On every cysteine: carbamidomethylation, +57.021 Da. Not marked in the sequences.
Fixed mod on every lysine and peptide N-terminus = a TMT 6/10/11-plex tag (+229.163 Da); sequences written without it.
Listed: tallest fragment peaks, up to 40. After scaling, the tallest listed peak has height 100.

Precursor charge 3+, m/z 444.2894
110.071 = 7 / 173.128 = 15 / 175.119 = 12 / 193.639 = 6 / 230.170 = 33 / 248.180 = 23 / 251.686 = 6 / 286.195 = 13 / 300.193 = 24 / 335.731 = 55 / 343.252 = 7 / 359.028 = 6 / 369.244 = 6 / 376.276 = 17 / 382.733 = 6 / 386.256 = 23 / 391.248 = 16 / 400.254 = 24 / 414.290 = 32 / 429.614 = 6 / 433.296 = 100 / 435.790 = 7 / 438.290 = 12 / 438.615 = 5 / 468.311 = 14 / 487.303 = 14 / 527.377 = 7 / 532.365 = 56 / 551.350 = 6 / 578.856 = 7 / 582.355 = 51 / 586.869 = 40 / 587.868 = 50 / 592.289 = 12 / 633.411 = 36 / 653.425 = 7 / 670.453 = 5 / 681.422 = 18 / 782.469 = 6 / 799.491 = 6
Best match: RVNVTVGK
ID confidence: almost certain
Close rivals: none
PTMs: only the fixed ones
Error: -2.6 ppm
Backbone bonds with an ion: 6 of 7
Fragment annotation: 193.64 -> b1++, 230.17 -> cleaved tag, 300.19 -> b3++, 376.28 -> y1, 391.25 -> b5-H2O++, 400.25 -> b5++, 433.30 -> y2, 438.29 -> parent-H2O+++, 438.62 -> parent-NH3+++, 468.31 -> b2-NH3, 532.37 -> y3, 582.36 -> b3-NH3, 633.41 -> y4, 681.42 -> b4-NH3, 782.47 -> b5-NH3, 799.49 -> b5

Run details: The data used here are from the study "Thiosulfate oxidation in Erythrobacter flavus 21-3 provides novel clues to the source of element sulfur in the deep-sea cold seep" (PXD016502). Material from Qipengyuania flava was analysed. Sample conditions: strain: 21-3; genome: CP032228; material: cells; genotype: wild type; medium: 2216E marine broth in artificial seawater. The protein sample was treated with trypsin for digestion. Note that the data were acquired on Q Exactive Plus with HCD fragmentation.